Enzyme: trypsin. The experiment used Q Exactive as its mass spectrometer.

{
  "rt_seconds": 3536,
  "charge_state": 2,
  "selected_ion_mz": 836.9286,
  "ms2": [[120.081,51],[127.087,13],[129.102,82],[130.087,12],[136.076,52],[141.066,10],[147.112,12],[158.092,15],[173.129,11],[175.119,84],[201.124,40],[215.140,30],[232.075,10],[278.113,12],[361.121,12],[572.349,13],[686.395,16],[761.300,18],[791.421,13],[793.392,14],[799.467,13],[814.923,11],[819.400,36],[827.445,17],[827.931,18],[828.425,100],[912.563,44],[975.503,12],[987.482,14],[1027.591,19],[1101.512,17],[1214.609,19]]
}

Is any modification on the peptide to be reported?
Modified: yes (carbamidomethylation on C5).

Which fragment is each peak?
y_1 at 175.12; y_5 at 572.35; y_6 at 686.40; y_8 at 912.56; y_9 at 1027.59; b_7 at 761.30; b_10 at 1101.51; y_1-NH3 at 158.09; precursor-H2O++ at 827.93; precursor-NH3++ at 828.43

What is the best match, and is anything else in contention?
1. GNGTC(+57.02)RDIINILNGR 99%

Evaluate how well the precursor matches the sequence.
Taking 836.9310 as the calculated m/z, the error equals -2.9 ppm.

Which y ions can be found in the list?
y1, y5, y6, y8 and y9.

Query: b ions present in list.
b7 and b10.